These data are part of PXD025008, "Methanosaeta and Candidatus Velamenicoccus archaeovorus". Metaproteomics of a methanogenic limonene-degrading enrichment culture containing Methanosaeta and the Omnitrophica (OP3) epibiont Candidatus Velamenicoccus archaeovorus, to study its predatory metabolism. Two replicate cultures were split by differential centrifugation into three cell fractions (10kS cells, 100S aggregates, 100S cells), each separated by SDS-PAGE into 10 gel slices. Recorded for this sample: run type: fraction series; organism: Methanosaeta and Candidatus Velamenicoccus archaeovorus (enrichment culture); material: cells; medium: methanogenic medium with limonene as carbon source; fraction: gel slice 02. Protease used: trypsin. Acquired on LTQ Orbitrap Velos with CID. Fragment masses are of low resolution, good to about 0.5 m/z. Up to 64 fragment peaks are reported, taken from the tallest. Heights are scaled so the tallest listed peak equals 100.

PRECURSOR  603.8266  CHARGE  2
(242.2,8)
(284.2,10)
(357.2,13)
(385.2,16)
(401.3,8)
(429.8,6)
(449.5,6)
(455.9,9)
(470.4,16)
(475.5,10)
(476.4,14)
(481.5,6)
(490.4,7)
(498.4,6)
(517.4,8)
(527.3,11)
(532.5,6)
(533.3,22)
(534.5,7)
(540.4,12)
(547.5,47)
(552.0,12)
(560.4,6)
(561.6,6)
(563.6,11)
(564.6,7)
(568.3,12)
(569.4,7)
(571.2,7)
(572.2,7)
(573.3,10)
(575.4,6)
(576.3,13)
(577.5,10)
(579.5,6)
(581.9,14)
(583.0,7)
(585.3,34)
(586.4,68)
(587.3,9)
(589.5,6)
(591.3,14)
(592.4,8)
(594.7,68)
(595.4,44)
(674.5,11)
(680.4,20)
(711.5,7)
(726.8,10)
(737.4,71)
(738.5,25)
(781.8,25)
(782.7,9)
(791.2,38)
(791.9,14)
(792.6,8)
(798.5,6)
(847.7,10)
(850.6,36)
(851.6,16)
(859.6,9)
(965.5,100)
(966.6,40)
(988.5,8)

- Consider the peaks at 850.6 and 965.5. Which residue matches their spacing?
  It works out to 114.9, which fits aspartate (D) (residue mass 115.0).

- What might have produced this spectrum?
  1. LKDLGFTQER - very high, 99%

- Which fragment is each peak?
  - 242.2: b2
- 357.2: b3
- 470.4: b4
- 527.3: b5
- 533.3: y4
- 534.5: y4+i
- 547.5: y9²⁺
- 594.7: parent-H2O²⁺
- 674.5: b6
- 680.4: y5
- 737.4: y6
- 738.5: y6+i
- 850.6: y7
- 851.6: y7+i
- 965.5: y8
- 966.6: y8+i